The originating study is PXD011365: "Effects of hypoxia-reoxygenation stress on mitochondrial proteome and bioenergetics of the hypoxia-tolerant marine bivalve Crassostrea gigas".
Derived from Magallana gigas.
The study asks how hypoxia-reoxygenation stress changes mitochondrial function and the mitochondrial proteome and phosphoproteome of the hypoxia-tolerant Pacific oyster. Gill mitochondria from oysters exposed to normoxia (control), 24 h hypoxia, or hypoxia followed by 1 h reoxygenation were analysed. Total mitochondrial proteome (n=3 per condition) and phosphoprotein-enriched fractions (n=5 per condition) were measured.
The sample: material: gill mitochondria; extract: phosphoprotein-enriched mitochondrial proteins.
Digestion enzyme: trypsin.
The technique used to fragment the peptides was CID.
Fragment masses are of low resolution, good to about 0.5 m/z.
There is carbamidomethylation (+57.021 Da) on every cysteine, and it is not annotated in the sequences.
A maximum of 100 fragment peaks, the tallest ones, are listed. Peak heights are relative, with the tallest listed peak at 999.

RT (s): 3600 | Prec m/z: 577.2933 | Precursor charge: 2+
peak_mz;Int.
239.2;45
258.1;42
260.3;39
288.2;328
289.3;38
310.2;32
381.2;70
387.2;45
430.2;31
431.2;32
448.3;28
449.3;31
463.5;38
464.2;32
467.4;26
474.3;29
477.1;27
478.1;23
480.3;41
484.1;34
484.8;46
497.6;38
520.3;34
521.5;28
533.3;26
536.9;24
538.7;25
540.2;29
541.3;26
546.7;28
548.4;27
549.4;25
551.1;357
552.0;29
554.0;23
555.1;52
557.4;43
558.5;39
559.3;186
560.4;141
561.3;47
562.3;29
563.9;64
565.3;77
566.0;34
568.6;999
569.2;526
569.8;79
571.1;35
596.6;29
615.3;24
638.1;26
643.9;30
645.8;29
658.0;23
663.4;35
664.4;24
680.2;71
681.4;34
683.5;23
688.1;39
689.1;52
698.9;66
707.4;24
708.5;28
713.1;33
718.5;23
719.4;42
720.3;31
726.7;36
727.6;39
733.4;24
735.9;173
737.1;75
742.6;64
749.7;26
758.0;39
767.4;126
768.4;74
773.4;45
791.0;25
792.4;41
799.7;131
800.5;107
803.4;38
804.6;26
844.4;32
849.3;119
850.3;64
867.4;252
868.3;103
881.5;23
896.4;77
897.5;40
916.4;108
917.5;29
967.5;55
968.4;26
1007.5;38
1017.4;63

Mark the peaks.
m/z 310.2: y2
m/z 381.2: y3
m/z 480.3: y4
m/z 767.4: y7
m/z 896.4: y8
m/z 967.5: y9
m/z 258.1: b3
m/z 773.4: b8
m/z 844.4: b9
m/z 1007.5: b10
m/z 568.6: prec-H2O^2
m/z 569.2: prec-NH3^2
m/z 768.4: y7 isotope
m/z 897.5: y8 isotope
m/z 968.4: y9 isotope

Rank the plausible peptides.
DAAESSLVAYK, very likely, 90%

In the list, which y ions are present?
y2, y3, y4, y7, y8 and y9.

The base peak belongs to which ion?
m/z 568.6 is due to prec-H2O^2, that is, the whole peptide after loss of water.